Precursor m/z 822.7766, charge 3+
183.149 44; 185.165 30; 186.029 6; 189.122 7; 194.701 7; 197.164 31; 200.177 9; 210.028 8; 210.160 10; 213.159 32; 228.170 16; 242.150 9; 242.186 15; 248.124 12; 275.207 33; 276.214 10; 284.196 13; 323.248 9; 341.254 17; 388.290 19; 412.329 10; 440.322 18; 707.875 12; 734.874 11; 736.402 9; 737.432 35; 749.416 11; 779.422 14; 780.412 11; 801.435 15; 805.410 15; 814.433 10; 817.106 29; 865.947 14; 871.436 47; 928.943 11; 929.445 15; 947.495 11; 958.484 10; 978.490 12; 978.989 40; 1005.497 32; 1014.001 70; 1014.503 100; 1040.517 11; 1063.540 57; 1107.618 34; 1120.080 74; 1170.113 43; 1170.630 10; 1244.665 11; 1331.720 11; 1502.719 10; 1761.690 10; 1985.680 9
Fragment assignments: int. VL-CO at 185.165 | a2 at 200.177 | b2-H2O at 210.160 | int. VL at 213.159 | b2 at 228.170 | int. LK at 242.186 | y2 at 275.207 | int. LVA at 284.196 | b3-H2O at 323.248 | b3 at 341.254 | y3 at 388.290 | a4 at 412.329 | b4 at 440.322 | y5 at 737.432 | p-NH3+++ at 817.106 | y15++ at 871.436 | y16++ at 928.943 | y16++ isotope at 929.445 | b18++ at 958.484 | y17++ at 978.490 | y18-NH3++ at 1005.497 | y18++ at 1014.001 | y18++ isotope at 1014.503 | y19++ at 1063.540 | y9 at 1107.618 | y20++ at 1120.080 | y10 at 1244.665 | y11 at 1331.720
Proposed peptides:
1. KVLVAVDGSEHSHAALDWYLKK [99%]
Modified residues: none | Molecular formula: C113H176N30O32 | Calculated mass: 2465.3067 Da | Precursor mass error: +0.5 ppm | Share of listed intensity explained: 66% | From protein: UspA domain-containing protein (NEMVEDRAFT_v1g242155, A7S1B4) | Protein positions: 4-25 | Protein's organism: Nematostella vectensis | Residues the ladder does not order: K1-V2, G8-H11, A14-D17

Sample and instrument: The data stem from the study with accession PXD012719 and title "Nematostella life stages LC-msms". Sample source (organism): Nematostella vectensis. Proteins were digested with trypsin. The measurements used Q Exactive as the mass spectrometer and HCD for fragmentation.